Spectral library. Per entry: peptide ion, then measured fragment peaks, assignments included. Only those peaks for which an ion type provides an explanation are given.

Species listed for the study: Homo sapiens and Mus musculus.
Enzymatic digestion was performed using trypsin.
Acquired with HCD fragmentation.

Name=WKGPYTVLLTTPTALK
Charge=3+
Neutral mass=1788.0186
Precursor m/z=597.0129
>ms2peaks
m=129.102 i=453 y1-H2O
m=130.086 i=204 y1-NH3
m=136.076 i=415 Imm-Y
m=147.113 i=242 y1
m=159.092 i=999 Imm-W
m=252.134 i=122 int. PTA-H2O
m=260.196 i=164 y2
m=270.143 i=216 int. PTA
m=298.154 i=123 b2-NH3
m=331.234 i=137 y3
m=383.230 i=160 int. PTAL
m=529.336 i=744 y5
m=630.382 i=289 y6
m=715.352 i=141 b6-H2O
m=716.345 i=132 b6-NH3
m=731.429 i=590 y7
m=815.409 i=147 b7-NH3
m=832.435 i=220 b7
m=844.514 i=343 y8
m=945.518 i=119 b8
How sure: 0.99

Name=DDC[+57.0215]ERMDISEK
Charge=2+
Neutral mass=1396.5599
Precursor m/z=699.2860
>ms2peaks
m=102.055 i=234 Imm-E
m=129.102 i=664 y1-H2O
m=130.086 i=594 y1-NH3
m=133.043 i=116 Imm-C(cam)
m=147.113 i=828 y1
m=189.087 i=57 int. SE-CO
m=199.071 i=56 int. SE-H2O
m=201.123 i=59 int. IS
m=203.066 i=78 a2
m=217.082 i=68 int. SE
m=231.061 i=75 b2
m=258.144 i=397 y2-H2O
m=276.155 i=218 y2
m=345.177 i=62 y3-H2O
m=363.187 i=436 y3
m=391.091 i=54 b3
m=458.260 i=46 y4-H2O
m=461.655 i=69 b7(2+)
m=476.271 i=314 y4
m=584.260 i=252 y9(2+)
m=591.298 i=41 y5
m=641.773 i=181 y10(2+)
m=676.232 i=90 b5
m=690.284 i=118 precursor-H2O(2+)
m=690.777 i=98 precursor-NH3(2+)
m=722.336 i=51 y6
m=807.273 i=122 b6
m=922.302 i=999 b7
m=1007.384 i=42 a8
m=1035.386 i=211 b8
m=1094.422 i=64 a9
m=1104.406 i=144 b9-H2O
m=1122.417 i=204 b9
m=1223.463 i=167 a10
m=1251.461 i=261 b10
How sure: 0.99

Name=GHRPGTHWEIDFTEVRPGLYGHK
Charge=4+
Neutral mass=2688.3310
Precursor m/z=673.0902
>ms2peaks
m=102.055 i=72 Imm-E
m=110.072 i=463 Imm-H
m=120.081 i=428 Imm-F
m=129.102 i=999 y1-H2O
m=130.086 i=206 y1-NH3
m=136.076 i=606 Imm-Y
m=147.113 i=278 y1
m=155.081 i=82 int. PG
m=159.091 i=215 Imm-W
m=195.088 i=75 b2
m=268.165 i=95 int. PGL
m=316.127 i=53 int. WE
m=351.188 i=148 b3
m=372.188 i=89 b7(2+)
m=465.227 i=87 b8(2+)
m=529.749 i=239 b9(2+)
m=586.293 i=101 b10(2+)
m=588.300 i=54 b6-H2O
m=643.804 i=283 b11(2+)
m=717.337 i=84 b12(2+)
m=743.368 i=157 b7
m=758.857 i=126 b13-H2O(2+)
m=759.357 i=167 b13-H2O(2+)+i
m=767.862 i=54 b13(2+)
m=823.378 i=69 b14-H2O(2+)
m=832.382 i=103 b14(2+)
How sure: 0.99

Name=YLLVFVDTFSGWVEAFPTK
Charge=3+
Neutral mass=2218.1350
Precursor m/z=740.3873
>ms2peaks
m=102.055 i=95 Imm-E
m=120.081 i=999 Imm-F
m=129.102 i=320 y1-H2O
m=130.086 i=33 y1-NH3
m=136.076 i=603 Imm-Y
m=147.112 i=156 y1
m=159.092 i=442 Imm-W
m=171.112 i=104 int. PT-CO
m=185.165 i=132 int. LV-CO
m=199.108 i=44 int. PT
m=199.180 i=88 int. LL-CO
m=201.124 i=171 int. VE-CO
m=213.159 i=110 int. LV
m=219.149 i=121 int. VF-CO
m=227.175 i=79 int. LL
m=229.118 i=106 int. VE
m=245.129 i=31 int. FP
m=247.144 i=40 int. VF
m=249.160 i=229 a2
m=277.154 i=271 b2
m=300.155 i=94 int. VEA
m=327.203 i=35 y3-H2O
m=345.213 i=377 y3
m=390.237 i=97 b3
m=492.281 i=135 y4
m=563.317 i=83 y5
m=692.357 i=142 y6
m=1034.533 i=38 y9
m=1121.562 i=42 y10
How sure: 0.99

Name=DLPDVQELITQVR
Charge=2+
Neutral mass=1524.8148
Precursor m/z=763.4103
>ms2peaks
m=101.071 i=879 Imm-Q
m=102.055 i=212 Imm-E
m=175.119 i=654 y1
m=201.123 i=999 a2
m=229.117 i=305 b2
m=312.156 i=546 int. PDV
m=329.182 i=276 int. TQV
m=440.214 i=249 int. PDVQ
m=503.296 i=498 y4
m=569.253 i=192 int. PDVQE
m=616.378 i=517 y5
m=729.462 i=488 y6
m=858.504 i=677 y7
m=986.562 i=853 y8
m=1085.638 i=272 y9
m=1200.661 i=252 y10
m=1297.707 i=277 y11
How sure: 0.99

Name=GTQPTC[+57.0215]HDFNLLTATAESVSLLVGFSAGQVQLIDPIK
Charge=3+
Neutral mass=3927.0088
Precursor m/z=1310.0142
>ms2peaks
m=101.072 i=58 Imm-Q
m=120.081 i=62 Imm-F
m=147.113 i=184 y1
m=173.092 i=47 int. TA
m=302.133 i=94 int. TAE
m=357.250 i=696 y3
m=472.276 i=636 y4
m=585.360 i=139 y5
m=698.444 i=188 y6
m=734.330 i=52 b13-H2O(2+)
m=809.475 i=51 y7-NH3
m=820.377 i=111 b15-H2O(2+)
m=826.503 i=208 y7
m=829.384 i=96 b15(2+)
m=855.891 i=115 b16-H2O(2+)
m=925.565 i=130 y8
m=929.427 i=53 b17(2+)
m=929.928 i=107 b17(2+)+i
m=963.930 i=143 b18-H2O(2+)
m=972.933 i=120 b18(2+)
m=1013.466 i=112 b19-H2O(2+)
m=1053.621 i=55 y9
m=1056.984 i=130 b20-H2O(2+)
m=1110.651 i=585 y10
m=1114.028 i=105 b21-NH3(2+)
m=1158.456 i=102 b10
m=1179.071 i=49 b22(2+)
m=1181.696 i=384 y11
m=1268.720 i=511 y12
m=1271.541 i=211 b11
m=1384.632 i=251 b12
m=1415.795 i=365 y13
m=1472.813 i=999 y14
m=1556.697 i=49 b14
m=1571.885 i=407 y15
How sure: 0.99